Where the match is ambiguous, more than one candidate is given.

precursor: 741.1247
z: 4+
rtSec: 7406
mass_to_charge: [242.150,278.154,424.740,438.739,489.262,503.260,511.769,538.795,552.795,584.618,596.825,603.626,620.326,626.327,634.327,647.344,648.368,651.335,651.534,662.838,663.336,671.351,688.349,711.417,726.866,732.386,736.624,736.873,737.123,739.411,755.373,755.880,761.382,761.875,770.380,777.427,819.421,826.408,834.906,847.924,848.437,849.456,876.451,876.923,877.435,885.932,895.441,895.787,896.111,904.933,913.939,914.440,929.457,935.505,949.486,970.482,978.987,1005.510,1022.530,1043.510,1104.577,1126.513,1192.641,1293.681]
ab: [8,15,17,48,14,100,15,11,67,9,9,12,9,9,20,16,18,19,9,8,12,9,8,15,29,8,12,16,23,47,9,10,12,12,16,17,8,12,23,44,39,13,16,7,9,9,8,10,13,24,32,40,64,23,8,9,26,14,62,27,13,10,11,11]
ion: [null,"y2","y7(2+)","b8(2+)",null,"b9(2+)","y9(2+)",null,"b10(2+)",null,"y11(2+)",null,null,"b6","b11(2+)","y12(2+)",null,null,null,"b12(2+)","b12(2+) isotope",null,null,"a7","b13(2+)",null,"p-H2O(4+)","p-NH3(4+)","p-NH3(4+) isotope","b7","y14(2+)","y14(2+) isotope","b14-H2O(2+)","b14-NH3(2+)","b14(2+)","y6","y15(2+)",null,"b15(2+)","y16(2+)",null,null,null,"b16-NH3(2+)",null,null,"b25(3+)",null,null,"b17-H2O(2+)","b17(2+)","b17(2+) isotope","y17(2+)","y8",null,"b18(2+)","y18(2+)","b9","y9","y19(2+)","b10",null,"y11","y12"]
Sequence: [Gln->pyro-Glu]-QRTGLSIHEVYGQSETGISSATLREMK [99%]
Elemental formula: C125H205N37O44S | Calculated monoisotopic mass: 2960.4662 Da | Precursor error: +1.2 ppm | Explained intensity: 79% | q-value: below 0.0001 | Source protein: Acyl-coenzyme A synthetase ACSM1, mitochondrial (Acsm1, Q91VA0) | Protein's organism: Mus musculus | Observed mass: 2960.470 Da | Order not fixed by the main ion series: Q1-S6, T22-E25, M26-K27

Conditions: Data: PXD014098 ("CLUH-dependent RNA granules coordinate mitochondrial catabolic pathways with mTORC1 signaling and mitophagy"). In terms of species, the sample is from Mus musculus. The study asks how the mRNA-binding protein CLUH organises mitochondrial metabolism in liver cells in response to nutrients. Label-free proteomics compared primary hepatocytes from liver-specific Cluh knockout mice and wild-type littermates, under basal glucose-rich medium and after 2 h of HBSS starvation. Experimental condition: material: primary hepatocytes; genotype: liver-specific Cluh knockout. The protein sample was treated with trypsin for digestion. Spectra were recorded on Q Exactive using HCD fragmentation.